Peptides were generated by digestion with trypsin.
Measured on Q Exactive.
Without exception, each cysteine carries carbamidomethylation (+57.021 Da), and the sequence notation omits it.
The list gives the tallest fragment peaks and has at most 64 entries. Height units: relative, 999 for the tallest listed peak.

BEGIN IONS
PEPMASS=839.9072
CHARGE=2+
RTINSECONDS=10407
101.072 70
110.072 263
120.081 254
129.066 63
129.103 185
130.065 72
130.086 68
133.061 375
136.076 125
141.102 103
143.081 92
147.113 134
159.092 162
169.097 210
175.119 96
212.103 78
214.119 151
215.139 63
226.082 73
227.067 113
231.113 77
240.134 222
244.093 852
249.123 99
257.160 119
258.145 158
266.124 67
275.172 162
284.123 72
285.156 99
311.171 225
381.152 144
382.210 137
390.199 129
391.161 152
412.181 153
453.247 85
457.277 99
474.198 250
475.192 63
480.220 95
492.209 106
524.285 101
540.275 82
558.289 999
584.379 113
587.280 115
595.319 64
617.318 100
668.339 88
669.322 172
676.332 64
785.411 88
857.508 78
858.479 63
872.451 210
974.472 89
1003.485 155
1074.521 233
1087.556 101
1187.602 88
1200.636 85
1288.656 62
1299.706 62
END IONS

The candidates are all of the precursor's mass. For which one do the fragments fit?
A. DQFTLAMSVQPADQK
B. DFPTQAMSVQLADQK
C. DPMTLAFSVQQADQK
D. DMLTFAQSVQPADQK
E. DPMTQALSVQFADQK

The answer is A, DQFTLAMSVQPADQK.

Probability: 0.99
What each peak is:
  147.113 y1
  275.172 y2
  390.199 y3
  558.289 y5
  785.411 y7
  872.451 y8
  1003.485 y9
  1074.521 y10
  1187.602 y11
  1288.656 y12
  244.093 b2
  391.161 b3
  492.209 b4
  676.332 b6
  129.103 y1-H2O
  130.086 y1-NH3
  257.160 y2-H2O
  258.145 y2-NH3
  540.275 y5-H2O
  668.339 y6-H2O
  669.322 y6-NH3
  226.082 b2-H2O
  227.067 b2-NH3
  474.198 b4-H2O
  587.280 b5-H2O
  141.102 int. PA-CO
  169.097 int. PA
  215.139 int. TL
  231.113 int. FT-H2O
  249.123 int. FT
  284.123 int. PAD
  412.181 int. QPAD
  101.072 Q immonium
  120.081 F immonium